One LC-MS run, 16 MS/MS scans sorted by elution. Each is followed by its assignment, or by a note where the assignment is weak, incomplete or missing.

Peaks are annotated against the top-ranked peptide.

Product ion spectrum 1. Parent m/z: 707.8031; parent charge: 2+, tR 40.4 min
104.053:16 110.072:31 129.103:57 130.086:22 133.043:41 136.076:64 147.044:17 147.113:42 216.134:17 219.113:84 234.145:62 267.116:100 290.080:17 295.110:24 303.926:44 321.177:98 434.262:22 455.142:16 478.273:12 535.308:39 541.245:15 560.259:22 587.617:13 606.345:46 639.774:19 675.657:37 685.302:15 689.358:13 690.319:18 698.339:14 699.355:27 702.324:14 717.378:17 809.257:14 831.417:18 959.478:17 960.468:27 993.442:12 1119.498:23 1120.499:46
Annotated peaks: 267.116 = a2, 321.177 = y3, 136.076 = imm Y, 234.145 = y2, 129.103 = y1-H2O, 606.345 = y6, 1120.499 = y10, 147.113 = y1, 133.043 = imm C(cam), 535.308 = y5, 960.468 = y9, 295.110 = b2, 130.086 = y1-NH3, 434.262 = y4, 831.417 = y8, 216.134 = y2-H2O, 290.080 = internal-C[Carbamidomethyl]E, 717.378 = y7, 104.053 = imm M, 455.142 = b3, 809.257 = b6
Assignment: YMC[Carbamidomethyl]ENQ[Ammonia-loss]ATISSK
Assignment confidence: tentative
Competing matches: YMC[Carbamidomethyl]EN[Ammonia-loss]QATISSK (speculative)
Localization is not certain.

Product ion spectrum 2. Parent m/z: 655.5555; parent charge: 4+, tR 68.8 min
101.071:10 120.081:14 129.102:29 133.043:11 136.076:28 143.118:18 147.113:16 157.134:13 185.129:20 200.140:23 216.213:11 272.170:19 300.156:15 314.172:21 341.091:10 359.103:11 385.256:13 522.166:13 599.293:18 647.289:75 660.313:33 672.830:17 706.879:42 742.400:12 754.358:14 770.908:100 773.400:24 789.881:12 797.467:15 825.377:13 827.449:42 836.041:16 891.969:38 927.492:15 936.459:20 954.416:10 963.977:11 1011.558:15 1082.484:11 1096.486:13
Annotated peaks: 129.102 = y1-H2O, 136.076 = imm Y, 200.140 = y2-H2O, 599.293 = y10(2+), 672.830 = y11(2+), 836.041 = y20(3+), 147.113 = y1, 120.081 = imm F, 754.358 = y12(2+), 789.881 = y13(2+), 133.043 = imm C(cam)
Assignment: IFRYEN[Deamidated]GC[Carbamidomethyl]AYFHEEEREGLAK
Assignment confidence: tentative

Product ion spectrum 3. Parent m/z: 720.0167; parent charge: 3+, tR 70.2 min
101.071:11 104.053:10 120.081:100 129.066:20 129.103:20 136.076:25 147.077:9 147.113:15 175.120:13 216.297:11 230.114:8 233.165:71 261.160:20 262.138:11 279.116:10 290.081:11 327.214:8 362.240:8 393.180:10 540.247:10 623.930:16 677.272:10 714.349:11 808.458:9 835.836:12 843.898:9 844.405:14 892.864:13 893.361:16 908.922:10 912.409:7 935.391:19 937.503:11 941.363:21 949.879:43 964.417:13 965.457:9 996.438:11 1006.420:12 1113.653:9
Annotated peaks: 120.081 = imm F, 136.076 = imm Y, 129.103 = y1-H2O, 147.113 = y1, 844.405 = y15(2+) isotope, 101.071 = a1, 937.503 = y8, 843.898 = y15(2+), 808.458 = y7, 362.240 = y3, 230.114 = b2, 912.409 = b9-H2O
Assignment: QTIEN[Deamidated]SQGAYQEAFDISKK
Assignment confidence: fair
Competing matches: QTIENSQ[Deamidated]GAYQEAFDISKK (speculative); QTIENSQGAYQ[Deamidated]EAFDISKK (speculative)
Localization is not certain.
Protein match: 14-3-3 protein theta (Ywhaq, P68254)
Protein's organism: Mus musculus

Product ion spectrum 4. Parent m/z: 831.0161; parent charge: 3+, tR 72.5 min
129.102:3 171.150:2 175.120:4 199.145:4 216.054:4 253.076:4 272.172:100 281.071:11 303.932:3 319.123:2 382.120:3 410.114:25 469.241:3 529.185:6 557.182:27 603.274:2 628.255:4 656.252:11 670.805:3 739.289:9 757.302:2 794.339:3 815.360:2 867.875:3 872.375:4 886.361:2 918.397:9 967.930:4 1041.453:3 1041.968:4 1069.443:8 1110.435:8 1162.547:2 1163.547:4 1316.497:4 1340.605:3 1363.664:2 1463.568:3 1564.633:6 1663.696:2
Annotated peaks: 272.172 = y2, 557.182 = b4, 410.114 = b3, 656.252 = b5, 281.071 = b2, 918.397 = y17(2+), 739.289 = b6-H2O, 1110.435 = b20(2+), 529.185 = a4, 175.120 = y1, 253.076 = a2, 967.930 = y18(2+), 872.375 = y8, 628.255 = a5, 670.805 = y13(2+), 867.875 = y16(2+), 382.120 = a3, 794.339 = y15(2+), 1340.605 = y13, 469.241 = internal-PGADK, 757.302 = b6, 603.274 = y5, 886.361 = b7-H2O, 815.360 = y7
Assignment: C[Pyro-carbamidomethyl]HEFVTFSC[Carbamidomethyl]PGADKGPDTDDPR
Assignment confidence: fair

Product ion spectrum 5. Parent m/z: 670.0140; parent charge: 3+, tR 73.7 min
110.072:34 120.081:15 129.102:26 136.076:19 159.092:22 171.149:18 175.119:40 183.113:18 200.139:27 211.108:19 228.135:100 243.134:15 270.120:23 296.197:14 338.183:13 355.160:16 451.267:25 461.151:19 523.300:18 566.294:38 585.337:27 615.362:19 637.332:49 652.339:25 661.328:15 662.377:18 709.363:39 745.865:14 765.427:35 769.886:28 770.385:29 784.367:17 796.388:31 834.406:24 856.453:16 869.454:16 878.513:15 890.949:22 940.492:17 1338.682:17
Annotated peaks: 228.135 = b2, 709.363 = y7, 110.072 = imm H, 770.385 = y14(2+) isotope, 769.886 = y14(2+), 200.139 = a2, 834.406 = y15(2+), 270.120 = y2, 890.949 = y16(2+), 211.108 = b2-NH3, 1338.682 = y12, 355.160 = internal-EPQ, 661.328 = y12-NH3(2+), 120.081 = imm F
Assignment: INLEAEPQEFKPIGTAHN
Assignment confidence: good
Modified residues: none
Precursor error: +7.0 ppm
Matched intensity: 41%
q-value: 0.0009
Protein match: PDZ and LIM domain protein 3 (Pdlim3, O70209)
Protein's organism: Mus musculus

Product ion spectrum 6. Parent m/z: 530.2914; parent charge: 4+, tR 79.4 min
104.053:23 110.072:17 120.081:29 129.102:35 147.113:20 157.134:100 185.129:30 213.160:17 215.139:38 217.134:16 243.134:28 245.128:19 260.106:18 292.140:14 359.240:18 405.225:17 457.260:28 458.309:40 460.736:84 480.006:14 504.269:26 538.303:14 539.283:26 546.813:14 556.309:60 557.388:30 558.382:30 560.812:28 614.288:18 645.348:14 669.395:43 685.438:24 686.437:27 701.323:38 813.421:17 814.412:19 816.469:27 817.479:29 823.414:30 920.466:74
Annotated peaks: no ion series assigned
Assignment: no confident match

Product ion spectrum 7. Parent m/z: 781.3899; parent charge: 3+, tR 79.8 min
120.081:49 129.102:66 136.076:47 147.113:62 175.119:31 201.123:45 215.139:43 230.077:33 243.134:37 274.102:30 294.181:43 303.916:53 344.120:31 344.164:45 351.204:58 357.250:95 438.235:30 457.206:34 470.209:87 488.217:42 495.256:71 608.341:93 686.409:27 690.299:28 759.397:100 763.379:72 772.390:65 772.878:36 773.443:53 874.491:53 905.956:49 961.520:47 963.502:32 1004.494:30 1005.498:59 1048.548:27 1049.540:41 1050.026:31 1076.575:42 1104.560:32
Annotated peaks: 357.250 = y3, 129.102 = y1-H2O, 147.113 = y1, 874.491 = y8, 773.443 = y7, 120.081 = imm F, 961.520 = y9, 201.123 = b2, 686.409 = y6, 1048.548 = y10
Assignment: ISEKEFSLEDDSSTSSLEPLK with an M+1 precursor
Assignment confidence: good
Modified residues: none
Matched intensity: 27%
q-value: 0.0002
Protein match: Synaptotagmin-like protein 2 (Sytl2, Q99N50)
Protein's organism: Mus musculus

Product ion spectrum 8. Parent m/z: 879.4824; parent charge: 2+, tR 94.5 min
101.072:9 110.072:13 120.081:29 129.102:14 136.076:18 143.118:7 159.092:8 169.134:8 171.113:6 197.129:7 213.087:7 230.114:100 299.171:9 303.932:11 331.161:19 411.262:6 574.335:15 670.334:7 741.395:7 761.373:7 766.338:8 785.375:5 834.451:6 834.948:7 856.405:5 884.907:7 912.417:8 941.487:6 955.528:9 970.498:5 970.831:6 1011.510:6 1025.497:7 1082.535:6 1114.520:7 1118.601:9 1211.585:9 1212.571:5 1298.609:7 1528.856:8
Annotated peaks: 230.114 = y2, 120.081 = imm F, 331.161 = y3, 136.076 = imm Y, 574.335 = b5, 299.171 = b3, 1118.601 = b10, 955.528 = b9, 101.072 = imm Q, 1528.856 = b14, 169.134 = internal-PV-CO, 143.118 = a2, 197.129 = internal-PV, 213.087 = y2-NH3, 171.113 = b2, 411.262 = internal-PVLT
Assignment: GIQKFPGINYPVLTPN
Assignment confidence: good
Modified residues: none
Precursor error: -0.5 ppm
Matched intensity: 60%
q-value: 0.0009
Protein match: Hydroxymethylglutaryl-CoA lyase, mitochondrial (Hmgcl, P38060)
Protein's organism: Mus musculus

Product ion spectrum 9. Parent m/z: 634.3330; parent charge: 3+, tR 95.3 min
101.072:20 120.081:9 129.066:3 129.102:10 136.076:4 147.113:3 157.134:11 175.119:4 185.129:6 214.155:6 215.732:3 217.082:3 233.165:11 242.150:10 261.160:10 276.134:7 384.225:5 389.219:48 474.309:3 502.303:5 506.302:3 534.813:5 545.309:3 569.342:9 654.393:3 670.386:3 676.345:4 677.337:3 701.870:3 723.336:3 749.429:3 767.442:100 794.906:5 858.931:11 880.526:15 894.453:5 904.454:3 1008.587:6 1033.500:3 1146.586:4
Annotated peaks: 101.072 = imm Q, 858.931 = y16(2+), 157.134 = a2, 242.150 = b3, 185.129 = b2, 214.155 = a3, 794.906 = y14(2+), 894.453 = y17(2+), 1146.586 = y9, 175.119 = y1, 676.345 = y5, 1033.500 = y8, 904.454 = y7, 545.309 = y4, 701.870 = y12(2+)
Assignment: LAGAGEAGKLEEVMQELR
Assignment confidence: firm
Modified residues: none
Precursor error: +2.5 ppm
Matched intensity: 26%
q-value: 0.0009
Protein match: Coronin-1B (Coro1b, Q9WUM3)
Protein's organism: Mus musculus

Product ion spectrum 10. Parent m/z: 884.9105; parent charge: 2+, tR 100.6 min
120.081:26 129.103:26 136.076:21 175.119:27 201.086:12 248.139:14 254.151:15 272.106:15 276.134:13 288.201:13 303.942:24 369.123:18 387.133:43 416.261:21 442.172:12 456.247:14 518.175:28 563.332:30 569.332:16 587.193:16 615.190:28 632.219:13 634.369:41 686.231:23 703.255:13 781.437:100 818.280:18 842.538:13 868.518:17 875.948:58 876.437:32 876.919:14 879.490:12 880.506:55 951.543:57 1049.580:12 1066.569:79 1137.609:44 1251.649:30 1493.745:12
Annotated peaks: 781.437 = y6, 1066.569 = y9, 951.543 = y8, 880.506 = y7, 1137.609 = y10, 387.133 = b3, 634.369 = y5, 1251.649 = y11, 563.332 = y4, 518.175 = b4, 615.190 = b5-NH3, 175.119 = y1, 120.081 = imm F, 686.231 = b6-NH3, 416.261 = y3, 369.123 = b3-H2O, 818.280 = b7, 272.106 = b2, 248.139 = internal-FQ-CO, 632.219 = b5, 276.134 = internal-FQ, 703.255 = b6, 288.201 = y2
Assignment: C[Pyro-carbamidomethyl]KDMNADAVFAFQLR
Assignment confidence: fair

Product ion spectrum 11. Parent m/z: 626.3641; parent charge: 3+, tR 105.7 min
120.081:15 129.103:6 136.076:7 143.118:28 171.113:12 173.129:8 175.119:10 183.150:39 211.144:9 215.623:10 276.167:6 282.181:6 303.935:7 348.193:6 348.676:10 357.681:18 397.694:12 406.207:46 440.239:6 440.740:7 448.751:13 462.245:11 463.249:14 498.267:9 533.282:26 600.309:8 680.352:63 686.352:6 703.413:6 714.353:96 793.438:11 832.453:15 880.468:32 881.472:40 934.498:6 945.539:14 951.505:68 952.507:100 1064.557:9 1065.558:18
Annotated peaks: 143.118 = a2, 832.453 = y7, 945.539 = y8, 171.113 = b2, 136.076 = imm Y, 703.413 = y12(2+), 129.103 = y1-H2O
Assignment: GLTSLYALILNN[Deamidated]NKLTK
Assignment confidence: speculative
Competing matches: GLTSLYALILNNN[Deamidated]KLTK (speculative); GLTSLYALILN[Deamidated]NNKLTK (speculative)
Localization is not certain.

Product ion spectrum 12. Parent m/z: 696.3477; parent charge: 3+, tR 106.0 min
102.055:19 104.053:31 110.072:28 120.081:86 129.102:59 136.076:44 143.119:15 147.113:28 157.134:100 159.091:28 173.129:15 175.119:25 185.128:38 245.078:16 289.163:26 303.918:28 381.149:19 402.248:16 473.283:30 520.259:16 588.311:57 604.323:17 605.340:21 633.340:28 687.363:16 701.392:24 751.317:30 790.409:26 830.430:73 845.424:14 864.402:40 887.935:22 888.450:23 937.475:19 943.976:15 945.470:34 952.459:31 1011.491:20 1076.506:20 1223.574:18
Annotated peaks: 120.081 = imm F, 136.076 = imm Y, 104.053 = imm M, 159.091 = imm W, 790.409 = y6, 289.163 = b4(2+), 175.119 = y1, 102.055 = imm E, 937.475 = y7, 604.323 = y5
Assignment: KWVYPSEQMFWNAMLR with an M+1 precursor
Assignment confidence: fair

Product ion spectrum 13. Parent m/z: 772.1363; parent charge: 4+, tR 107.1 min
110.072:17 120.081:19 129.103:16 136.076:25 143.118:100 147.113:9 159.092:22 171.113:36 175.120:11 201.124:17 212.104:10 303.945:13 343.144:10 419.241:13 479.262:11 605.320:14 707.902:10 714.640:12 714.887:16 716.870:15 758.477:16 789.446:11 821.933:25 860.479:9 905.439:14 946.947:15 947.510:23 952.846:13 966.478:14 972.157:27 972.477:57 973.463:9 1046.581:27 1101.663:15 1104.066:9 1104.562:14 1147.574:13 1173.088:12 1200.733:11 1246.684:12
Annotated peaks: 143.118 = a2, 972.477 = y24(3+), 171.113 = b2, 136.076 = imm Y, 821.933 = y13(2+), 159.092 = imm W, 110.072 = imm H, 716.870 = y11(2+), 1104.562 = y18(2+), 905.439 = y7, 1147.574 = y9, 1173.088 = y19(2+), 175.120 = y1
Assignment: AVDDLNLHSYSN[Deamidated]LPIWVNKLDMEIER
Assignment confidence: tentative
Competing matches: AVDDLN[Deamidated]LHSYSNLPIWVNKLDMEIER (speculative)
Localization is not certain.

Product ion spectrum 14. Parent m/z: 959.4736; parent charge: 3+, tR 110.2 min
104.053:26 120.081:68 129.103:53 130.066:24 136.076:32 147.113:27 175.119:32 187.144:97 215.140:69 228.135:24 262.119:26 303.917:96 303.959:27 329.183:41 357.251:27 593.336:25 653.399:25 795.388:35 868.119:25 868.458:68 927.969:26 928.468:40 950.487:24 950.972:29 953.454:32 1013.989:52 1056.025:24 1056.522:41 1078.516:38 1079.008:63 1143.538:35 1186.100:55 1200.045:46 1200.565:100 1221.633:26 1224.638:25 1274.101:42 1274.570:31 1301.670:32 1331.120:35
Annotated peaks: 120.081 = imm F, 1186.100 = y20(2+), 129.103 = y1-H2O, 1056.522 = y18(2+) isotope, 795.388 = y7, 953.454 = precursor-NH3(3+), 136.076 = imm Y, 147.113 = y1, 1221.633 = y21(2+), 104.053 = imm M, 593.336 = y5, 130.066 = y2-NH3(2+), 1056.025 = y18(2+)
Assignment: MSNTAFIVNHFADKVEYLSDGFLEK with an M+1 precursor
Assignment confidence: good
Modified residues: none
Matched intensity: 28%
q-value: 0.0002
Protein match: Unconventional myosin-Vb (Myo5b, P21271)
Protein's organism: Mus musculus

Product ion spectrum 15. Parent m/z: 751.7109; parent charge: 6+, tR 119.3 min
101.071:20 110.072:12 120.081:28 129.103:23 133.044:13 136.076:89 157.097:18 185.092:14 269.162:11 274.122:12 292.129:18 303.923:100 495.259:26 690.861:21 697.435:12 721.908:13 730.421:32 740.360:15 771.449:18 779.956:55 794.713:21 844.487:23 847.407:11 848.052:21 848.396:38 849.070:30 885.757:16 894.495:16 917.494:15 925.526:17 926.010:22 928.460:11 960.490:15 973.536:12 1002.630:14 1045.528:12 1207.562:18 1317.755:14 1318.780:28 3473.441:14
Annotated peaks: 136.076 = imm Y, 779.956 = b14(2+), 730.421 = b13(2+), 120.081 = imm F, 495.259 = y4, 926.010 = b16(2+), 794.713 = y20(3+), 848.052 = y21(3+), 101.071 = a1, 771.449 = b14-NH3(2+), 1207.562 = y10, 885.757 = y22(3+), 960.490 = y8, 740.360 = y19(3+), 917.494 = b16-NH3(2+), 133.044 = imm C(cam), 721.908 = b13-NH3(2+), 973.536 = b17-H2O(2+), 110.072 = imm H, 1045.528 = y18(2+), 274.122 = internal-IC[Carbamidomethyl], 269.162 = y2, 847.407 = y7
Assignment: QKGLLDKFPLFTAVYQ[Deamidated]IC[Carbamidomethyl]YEGRPVTQMLSC[Carbamidomethyl]LQSHPEHI
Assignment confidence: tentative
Competing matches: QKGLLDKFPLFTAVYQIC[Carbamidomethyl]YEGRPVTQMLSC[Carbamidomethyl]LQSHPEHI with an M+1 precursor (speculative); QKGLLDKFPLFTAVYQIC[Carbamidomethyl]YEGRPVTQ[Deamidated]MLSC[Carbamidomethyl]LQSHPEHI (speculative)
A deamidated peptide is hard to tell from a heavier isotope of the unmodified one.
Protein match: Glycerol-3-phosphate dehydrogenase 1-like protein (Gpd1l, Q3ULJ0)
Protein's organism: Mus musculus

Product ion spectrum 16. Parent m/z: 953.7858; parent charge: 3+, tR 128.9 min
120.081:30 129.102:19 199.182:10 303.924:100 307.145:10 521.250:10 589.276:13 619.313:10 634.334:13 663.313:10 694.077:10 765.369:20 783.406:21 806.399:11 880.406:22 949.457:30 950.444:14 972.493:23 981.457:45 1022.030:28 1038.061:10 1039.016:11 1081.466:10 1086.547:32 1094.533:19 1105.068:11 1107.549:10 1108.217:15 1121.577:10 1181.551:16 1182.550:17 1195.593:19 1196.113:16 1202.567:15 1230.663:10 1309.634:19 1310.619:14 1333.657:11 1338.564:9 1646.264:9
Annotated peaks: 981.457 = y8, 120.081 = imm F, 880.406 = y7, 765.369 = y6, 1309.634 = y11, 1094.533 = y9, 1182.550 = y10 isotope, 1181.551 = y10, 634.334 = y5, 521.250 = y4
Assignment: EKWDDNVSSFEIVQSITDMLC[Carbamidomethyl]VSR with an M+1 precursor
Assignment confidence: fair
Competing matches: EKWDDN[Deamidated]VSSFEIVQSITDMLC[Carbamidomethyl]VSR (speculative)
A deamidated peptide is hard to tell from a heavier isotope of the unmodified one.
Protein match: StAR-related lipid transfer protein 5 (Stard5, Q9EPQ7)
Protein's organism: Mus musculus

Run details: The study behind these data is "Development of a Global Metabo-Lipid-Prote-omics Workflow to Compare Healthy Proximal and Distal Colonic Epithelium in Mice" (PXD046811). The origin of the sample is Mus musculus. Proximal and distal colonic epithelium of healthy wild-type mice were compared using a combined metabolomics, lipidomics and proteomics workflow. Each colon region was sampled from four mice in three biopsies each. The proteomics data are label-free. Sample details: genotype: wild type; health: healthy. Digestion enzyme: trypsin. Acquisition: HCD on Q Exactive HF-X.